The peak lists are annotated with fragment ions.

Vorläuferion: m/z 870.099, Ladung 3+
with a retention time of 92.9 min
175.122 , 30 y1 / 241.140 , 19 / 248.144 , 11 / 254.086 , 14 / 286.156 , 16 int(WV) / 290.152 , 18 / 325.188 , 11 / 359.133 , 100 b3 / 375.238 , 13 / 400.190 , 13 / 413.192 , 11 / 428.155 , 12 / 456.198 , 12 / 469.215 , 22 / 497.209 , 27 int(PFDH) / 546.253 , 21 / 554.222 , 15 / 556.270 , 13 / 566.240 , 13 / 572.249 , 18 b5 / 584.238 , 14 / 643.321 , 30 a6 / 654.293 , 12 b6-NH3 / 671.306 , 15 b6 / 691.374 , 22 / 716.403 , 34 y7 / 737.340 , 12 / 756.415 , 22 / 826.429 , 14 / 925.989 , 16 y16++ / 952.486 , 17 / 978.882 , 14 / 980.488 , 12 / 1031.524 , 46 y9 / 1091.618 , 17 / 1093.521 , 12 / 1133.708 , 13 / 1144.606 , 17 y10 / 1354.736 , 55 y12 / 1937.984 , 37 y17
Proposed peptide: DGWVNVSPFDHPLIWEGNASLVR, 90%
Modified residues: none | Share of listed intensity explained: 54% | Taxon: Rattus norvegicus

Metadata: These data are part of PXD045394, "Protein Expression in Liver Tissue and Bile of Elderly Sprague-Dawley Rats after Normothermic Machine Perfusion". organism=Rattus norvegicus. Experimental condition: strain: Sprague-Dawley; material: liver tissue. The protease here was trypsin. The data come from impact II.